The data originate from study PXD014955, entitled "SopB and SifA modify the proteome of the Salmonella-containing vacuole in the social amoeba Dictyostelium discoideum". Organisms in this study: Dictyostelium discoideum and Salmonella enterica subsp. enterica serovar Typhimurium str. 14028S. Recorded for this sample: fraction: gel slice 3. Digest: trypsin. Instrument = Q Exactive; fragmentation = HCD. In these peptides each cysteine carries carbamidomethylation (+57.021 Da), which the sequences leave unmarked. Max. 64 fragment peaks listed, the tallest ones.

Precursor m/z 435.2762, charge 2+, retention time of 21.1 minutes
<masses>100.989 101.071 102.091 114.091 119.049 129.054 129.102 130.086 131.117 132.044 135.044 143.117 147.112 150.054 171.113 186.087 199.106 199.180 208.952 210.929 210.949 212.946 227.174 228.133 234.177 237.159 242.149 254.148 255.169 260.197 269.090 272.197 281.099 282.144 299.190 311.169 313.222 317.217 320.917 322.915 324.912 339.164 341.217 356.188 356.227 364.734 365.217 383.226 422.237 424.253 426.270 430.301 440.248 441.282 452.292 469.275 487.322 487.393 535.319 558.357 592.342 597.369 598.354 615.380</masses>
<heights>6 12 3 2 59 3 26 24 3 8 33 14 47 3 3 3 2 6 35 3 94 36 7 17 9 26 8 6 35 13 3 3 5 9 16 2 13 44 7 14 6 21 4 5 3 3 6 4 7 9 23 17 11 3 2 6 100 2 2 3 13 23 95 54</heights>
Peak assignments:
ion	m/z
y1	147.112
y2	260.197
y3	317.217
y4	430.301
y5	487.322
y6	615.380
y7 2+	364.734
b2	255.169
b3	383.226
b4	440.248
y1-H2O	129.102
y1-NH3	130.086
y6-NH3	598.354
b2-H2O	237.159
b3-H2O	365.217
b4-H2O	422.237
b5-H2O	535.319
b6-H2O	592.342
a1	114.091
a2	227.174
parent-H2O 2+	426.270
int. GL-CO	143.117
int. GL	171.113
int. QG	186.087
int. GLG	228.133
int. LQ	242.149
int. GLGL	341.217
imm. Q	101.071
Top hit: (+27.99)-LLQGLGLK
How sure: leaning, 80%
Measured neutral mass: 868.538 Da